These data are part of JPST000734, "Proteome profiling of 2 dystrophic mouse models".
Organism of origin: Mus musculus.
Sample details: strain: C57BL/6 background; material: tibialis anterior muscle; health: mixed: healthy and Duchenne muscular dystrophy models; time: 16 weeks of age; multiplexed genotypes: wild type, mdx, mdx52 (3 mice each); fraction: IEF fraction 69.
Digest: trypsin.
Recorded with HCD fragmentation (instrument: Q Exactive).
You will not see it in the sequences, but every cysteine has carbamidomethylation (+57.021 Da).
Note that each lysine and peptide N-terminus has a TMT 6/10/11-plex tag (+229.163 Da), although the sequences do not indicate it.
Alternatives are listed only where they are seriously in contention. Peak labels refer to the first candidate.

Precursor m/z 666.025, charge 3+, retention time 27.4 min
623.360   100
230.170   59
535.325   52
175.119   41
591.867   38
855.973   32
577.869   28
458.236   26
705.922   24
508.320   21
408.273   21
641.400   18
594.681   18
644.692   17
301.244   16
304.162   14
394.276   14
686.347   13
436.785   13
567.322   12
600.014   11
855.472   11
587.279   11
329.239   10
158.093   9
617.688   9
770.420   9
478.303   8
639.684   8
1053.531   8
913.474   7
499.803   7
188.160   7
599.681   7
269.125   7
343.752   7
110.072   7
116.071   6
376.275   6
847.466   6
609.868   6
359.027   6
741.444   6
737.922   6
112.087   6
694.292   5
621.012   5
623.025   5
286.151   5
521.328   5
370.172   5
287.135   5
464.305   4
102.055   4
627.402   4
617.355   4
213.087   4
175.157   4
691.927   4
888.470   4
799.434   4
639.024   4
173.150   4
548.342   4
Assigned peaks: 175.119 (y1); 304.162 (y2); 329.239 (b1); 343.752 (b2²⁺); 408.273 (b3²⁺); 436.785 (b4²⁺); 567.322 (b6²⁺); 737.922 (b9²⁺); 158.093 (y1-NH3); 286.151 (y2-H2O); 287.135 (y2-NH3); 458.236 (y4-CH4SO); 587.279 (y5-CH4SO); 686.347 (y6-CH4SO); 799.434 (y7-CH4SO); 913.474 (y8-CH4SO); 301.244 (a1); 644.692 (p-CH4SO³⁺); 102.055 (immonium E); 112.087 (immonium R-NH3); 230.170 (tag ion)
Top candidate: VKEGM[+15.9949]NIVEAM[+15.9949]ER (prob. 99%)
Mods: oxidation on M5 and oxidation on M11
Chemical formula: C78[13C]8H148N20[15N]2O27S2
Calculated monoisotopic mass: 1995.0535 Da
Intensity explained: 36%
Bond coverage: 8 of 12
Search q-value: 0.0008
Source protein: Peptidyl-prolyl cis-trans isomerase A (Ppia, P17742)
Location: 132-144
Taxon: Mus musculus
Observed mass: 1995.053 Da
Order not shown by the fragments: M5-N6, I7-E9, A10-M11